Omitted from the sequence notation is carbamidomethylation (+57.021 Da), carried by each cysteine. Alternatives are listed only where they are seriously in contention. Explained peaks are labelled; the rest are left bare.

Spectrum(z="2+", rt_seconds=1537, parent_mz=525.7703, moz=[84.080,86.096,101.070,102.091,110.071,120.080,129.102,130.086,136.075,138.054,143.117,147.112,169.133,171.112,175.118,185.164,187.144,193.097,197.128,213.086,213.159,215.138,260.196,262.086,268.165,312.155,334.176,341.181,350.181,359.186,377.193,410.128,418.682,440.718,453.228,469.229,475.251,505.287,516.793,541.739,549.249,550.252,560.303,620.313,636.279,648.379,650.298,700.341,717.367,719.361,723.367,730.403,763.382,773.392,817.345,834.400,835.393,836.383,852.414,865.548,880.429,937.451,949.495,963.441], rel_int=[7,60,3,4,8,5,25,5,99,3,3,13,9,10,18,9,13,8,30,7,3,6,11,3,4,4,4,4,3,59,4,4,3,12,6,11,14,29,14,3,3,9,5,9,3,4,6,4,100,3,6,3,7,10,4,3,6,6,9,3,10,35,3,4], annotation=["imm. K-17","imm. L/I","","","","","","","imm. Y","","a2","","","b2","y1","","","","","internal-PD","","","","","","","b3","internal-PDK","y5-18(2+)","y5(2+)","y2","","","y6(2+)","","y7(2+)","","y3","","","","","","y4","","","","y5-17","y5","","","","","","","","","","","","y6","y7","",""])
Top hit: IGYPDKW[Oxidation]R 0.90
Mods: oxidation on W7 | Molecular formula: C49H71N13O13 | Mass error: -3.2 ppm | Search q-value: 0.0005 | Order taken from the database: none

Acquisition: This sample is of Prevotella intermedia ATCC 25611 = DSM 20706 origin. Experimental condition: strain: ATCC 25611. The digesting enzyme was trypsin. Instrument used: Orbitrap Fusion Lumos.